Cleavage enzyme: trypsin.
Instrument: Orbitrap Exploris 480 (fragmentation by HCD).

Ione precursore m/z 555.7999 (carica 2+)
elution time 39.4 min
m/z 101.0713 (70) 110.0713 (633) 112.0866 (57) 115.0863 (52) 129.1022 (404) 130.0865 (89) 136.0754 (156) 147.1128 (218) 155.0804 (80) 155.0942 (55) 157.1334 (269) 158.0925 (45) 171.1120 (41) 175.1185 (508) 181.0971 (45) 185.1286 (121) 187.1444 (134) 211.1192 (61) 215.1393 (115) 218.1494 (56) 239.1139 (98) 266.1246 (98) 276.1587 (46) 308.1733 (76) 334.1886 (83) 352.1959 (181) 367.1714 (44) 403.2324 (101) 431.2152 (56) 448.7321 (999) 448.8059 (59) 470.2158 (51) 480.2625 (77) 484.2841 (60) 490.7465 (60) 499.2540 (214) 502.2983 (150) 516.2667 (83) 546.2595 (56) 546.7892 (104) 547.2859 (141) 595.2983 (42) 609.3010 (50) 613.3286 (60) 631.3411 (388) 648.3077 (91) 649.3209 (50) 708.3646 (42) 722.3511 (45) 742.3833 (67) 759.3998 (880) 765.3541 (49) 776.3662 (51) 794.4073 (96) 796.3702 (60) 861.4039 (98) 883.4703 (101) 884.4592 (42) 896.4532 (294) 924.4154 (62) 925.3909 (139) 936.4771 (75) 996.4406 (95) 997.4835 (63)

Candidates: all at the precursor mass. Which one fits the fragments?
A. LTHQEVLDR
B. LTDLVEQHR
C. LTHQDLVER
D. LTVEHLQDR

A, which is LTHQEVLDR.

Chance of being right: 0.99
Explained peaks: immonium Q = 101.0713, immonium H = 110.0713, immonium R-NH3 = 112.0866, y1-NH3 = 158.0925, y1 = 175.1185, a2 = 187.1444, int. TH-CO = 211.1192, b2 = 215.1393, int. TH = 239.1139, int. HQ = 266.1246, b3-H2O = 334.1886, b3 = 352.1959, int. THQ = 367.1714, y3 = 403.2324, y7^2 = 448.7321, b4 = 480.2625, y4-H2O = 484.2841, y8-NH3^2 = 490.7465, y8^2 = 499.2540, y4 = 502.2983, p-H2O^2 = 546.7892, p-NH3^2 = 547.2859, b5 = 609.3010, y5-H2O = 613.3286, y5 = 631.3411, b6 = 708.3646, y6-NH3 = 742.3833, y6 = 759.3998, y7 = 896.4532, b8 = 936.4771